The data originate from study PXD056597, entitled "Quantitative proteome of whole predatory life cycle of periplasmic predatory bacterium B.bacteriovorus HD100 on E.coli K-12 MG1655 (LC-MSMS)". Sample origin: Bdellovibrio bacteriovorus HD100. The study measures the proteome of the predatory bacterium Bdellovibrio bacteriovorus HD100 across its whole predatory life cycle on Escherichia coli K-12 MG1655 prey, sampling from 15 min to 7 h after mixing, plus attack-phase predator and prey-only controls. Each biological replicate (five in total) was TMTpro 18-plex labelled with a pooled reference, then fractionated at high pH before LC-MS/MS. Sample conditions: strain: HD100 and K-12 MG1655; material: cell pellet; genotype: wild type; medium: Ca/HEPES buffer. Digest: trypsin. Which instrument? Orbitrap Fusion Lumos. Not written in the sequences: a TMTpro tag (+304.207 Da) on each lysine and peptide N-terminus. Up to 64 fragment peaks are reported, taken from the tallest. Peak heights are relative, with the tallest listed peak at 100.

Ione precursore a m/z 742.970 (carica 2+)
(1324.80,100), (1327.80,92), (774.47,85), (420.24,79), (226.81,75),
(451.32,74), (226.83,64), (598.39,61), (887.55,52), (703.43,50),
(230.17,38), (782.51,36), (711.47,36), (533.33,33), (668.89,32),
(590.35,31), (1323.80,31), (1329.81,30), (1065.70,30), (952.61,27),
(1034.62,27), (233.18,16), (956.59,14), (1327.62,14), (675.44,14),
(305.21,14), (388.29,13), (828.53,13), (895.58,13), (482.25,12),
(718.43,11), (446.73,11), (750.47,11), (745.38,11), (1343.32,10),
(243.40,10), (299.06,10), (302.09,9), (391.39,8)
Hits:
- DLGLALFK [low]
- DLGLAIFK [low]
Leucine and isoleucine cannot be told apart here.
Measured neutral mass: 1483.925 Da
Explained peaks, assuming the first: y1 451.32, y2 598.39, y3 711.47, y4 782.51, y5 895.58, y6 952.61, y7 1065.70, b1 420.24, b2 533.33, b3 590.35, b4 703.43, b5 774.47, b6 887.55, b7 1034.62, a4 675.44, tag ion 305.21